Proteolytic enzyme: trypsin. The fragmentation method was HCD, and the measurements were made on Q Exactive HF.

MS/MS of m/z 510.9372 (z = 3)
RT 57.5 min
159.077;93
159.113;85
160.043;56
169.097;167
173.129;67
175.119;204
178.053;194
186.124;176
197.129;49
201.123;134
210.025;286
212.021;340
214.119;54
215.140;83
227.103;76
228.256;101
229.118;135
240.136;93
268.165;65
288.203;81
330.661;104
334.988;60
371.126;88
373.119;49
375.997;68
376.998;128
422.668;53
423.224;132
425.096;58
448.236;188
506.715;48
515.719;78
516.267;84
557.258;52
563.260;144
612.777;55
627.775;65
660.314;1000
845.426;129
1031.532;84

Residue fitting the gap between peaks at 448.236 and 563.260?
Between the peaks lies a gap of 115.024, matching aspartate (D), for which the residue mass is 115.027.

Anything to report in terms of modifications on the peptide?
Yep: carbamidomethylation on K8 and carbamidomethylation on C11.

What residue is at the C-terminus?
Arginine (R)

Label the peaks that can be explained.
159.08: b2; 173.13: internal TV-CO; 175.12: y1; 201.12: internal TV; 229.12: internal VE; 240.14: b3-H2O; 288.20: y2; 330.66: y5²⁺; 373.12: internal PDC[+57.0215]; 423.22: y6²⁺; 448.24: y3; 516.27: y8²⁺; 563.26: y4; 660.31: y5; 845.43: y6; 1031.53: y8

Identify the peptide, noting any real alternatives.
1. GTVELSVK[+57.0215]PDC[+57.0215]IR [fairly confident, 90%]